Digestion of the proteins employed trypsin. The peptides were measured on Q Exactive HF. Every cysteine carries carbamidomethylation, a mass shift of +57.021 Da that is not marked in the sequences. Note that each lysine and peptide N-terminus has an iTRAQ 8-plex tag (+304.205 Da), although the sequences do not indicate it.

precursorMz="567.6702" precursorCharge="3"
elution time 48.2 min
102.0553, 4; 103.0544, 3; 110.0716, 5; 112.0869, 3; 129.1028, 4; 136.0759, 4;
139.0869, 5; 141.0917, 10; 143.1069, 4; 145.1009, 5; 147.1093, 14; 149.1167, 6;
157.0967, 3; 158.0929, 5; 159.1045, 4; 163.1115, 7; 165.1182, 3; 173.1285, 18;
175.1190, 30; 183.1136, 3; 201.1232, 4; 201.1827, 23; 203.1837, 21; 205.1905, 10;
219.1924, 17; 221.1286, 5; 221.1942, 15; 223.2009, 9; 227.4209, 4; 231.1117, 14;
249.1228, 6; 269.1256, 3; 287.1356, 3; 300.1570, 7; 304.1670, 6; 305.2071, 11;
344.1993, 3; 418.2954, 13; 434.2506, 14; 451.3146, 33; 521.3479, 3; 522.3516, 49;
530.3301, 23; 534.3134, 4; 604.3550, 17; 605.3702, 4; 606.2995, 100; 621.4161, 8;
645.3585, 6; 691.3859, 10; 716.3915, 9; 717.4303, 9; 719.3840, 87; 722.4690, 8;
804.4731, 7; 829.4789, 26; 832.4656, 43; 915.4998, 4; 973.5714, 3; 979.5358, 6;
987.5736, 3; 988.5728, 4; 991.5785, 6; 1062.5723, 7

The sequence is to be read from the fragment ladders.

Converting the precursor at m/z 567.6702 (3+) to neutral mass gives 1699.989 Da.

y ions: C-terminus first, starting mass water plus a proton (19.018):
y1 451.3146: +432.2968 = K(+304.21)
y2 522.3516: +71.0370 = A
y3 621.4161: +99.0645 = V
y4 722.4690: +101.0529 = T
Subtracting the last y ion from MH+: 978.53 = residues left unassigned

b ladder, read from the N-terminal end, beginning with a proton (1.007):
b1 434.2506: +433.2433 = E with the terminal +304.21
b3 606.2995: +172.0489 = a gap that could be D + G
b4 719.3840: +113.0845 = L/I
b5 832.4656: +113.0816 = L/I
b6 979.5358: +147.0702 = F

Together the steps give E[172.0489 Da]LLFTVAK, with each open stretch written as its mass. Each L may be isoleucine.

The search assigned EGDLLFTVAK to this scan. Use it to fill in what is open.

GD accounts for the 172.0489 gap (calc. 172.048).
Total: 1699.997 Da calculated, 1699.989 Da from the precursor.

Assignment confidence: 99%
Fragment annotation:
y1	451.3146
y2	522.3516
y3	621.4161
y4	722.4690
b1	434.2506
b3	606.2995
b4	719.3840
b5	832.4656
b6	979.5358
b7-H2O	1062.5723
a4	691.3859
a5	804.4731
int TV-CO	173.1285
int TV	201.1232
int FT-CO	221.1286
int FT-H2O	231.1117
int FT	249.1228
Imm-E	102.0553